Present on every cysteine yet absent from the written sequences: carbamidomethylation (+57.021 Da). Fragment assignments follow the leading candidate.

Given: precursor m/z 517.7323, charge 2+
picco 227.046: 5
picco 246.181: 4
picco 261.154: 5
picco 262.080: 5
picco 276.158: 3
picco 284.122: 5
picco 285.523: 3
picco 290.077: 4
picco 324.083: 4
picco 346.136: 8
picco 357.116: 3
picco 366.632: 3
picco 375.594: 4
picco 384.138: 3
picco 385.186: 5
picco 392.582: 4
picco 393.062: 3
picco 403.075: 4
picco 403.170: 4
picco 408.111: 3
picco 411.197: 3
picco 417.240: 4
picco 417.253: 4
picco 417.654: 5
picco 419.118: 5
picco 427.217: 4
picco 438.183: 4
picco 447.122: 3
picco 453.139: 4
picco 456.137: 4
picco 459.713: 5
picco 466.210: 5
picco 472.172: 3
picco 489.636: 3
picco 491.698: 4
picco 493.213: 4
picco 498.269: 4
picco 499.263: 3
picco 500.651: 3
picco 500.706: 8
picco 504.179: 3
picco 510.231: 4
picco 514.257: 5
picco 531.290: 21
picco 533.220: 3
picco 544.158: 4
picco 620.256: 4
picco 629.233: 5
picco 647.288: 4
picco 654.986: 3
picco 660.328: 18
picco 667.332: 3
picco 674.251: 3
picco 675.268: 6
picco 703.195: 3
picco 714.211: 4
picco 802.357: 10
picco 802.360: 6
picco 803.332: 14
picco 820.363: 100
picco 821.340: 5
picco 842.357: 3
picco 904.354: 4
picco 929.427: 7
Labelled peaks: y7 = 820.363, y5 = 531.290, y6 = 660.328, y7-NH3 = 803.332, y7-H2O = 802.357, y5-NH3 = 514.257, internal NNGV = 385.186, y4 = 417.240, y2 = 246.181, b4 = 504.179
Best candidate: DVCENNGVK [confident]
PTMs: only the fixed ones
Chemical formula: C40H67N13O17S
Calculated mass: 1033.4499 Da
Error: +0.2 ppm
Bond coverage: 5 of 8
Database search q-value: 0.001
Source protein: Toxin ParE3 (parE3, Q9A4S4)
Residues: 20-28
Observed mass: 1033.450 Da
Order not shown by the fragments: D1-V2, N6-G7, V8-K9

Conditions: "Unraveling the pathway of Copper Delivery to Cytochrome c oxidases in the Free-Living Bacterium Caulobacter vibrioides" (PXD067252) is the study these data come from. The sample was sourced from Caulobacter vibrioides NA1000. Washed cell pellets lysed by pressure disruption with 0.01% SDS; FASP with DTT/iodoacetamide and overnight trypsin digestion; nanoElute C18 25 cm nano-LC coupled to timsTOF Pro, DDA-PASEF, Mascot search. The sample: strain: NA1000; material: whole cells. Cleaved with trypsin. Spectra were acquired on timsTOF Pro.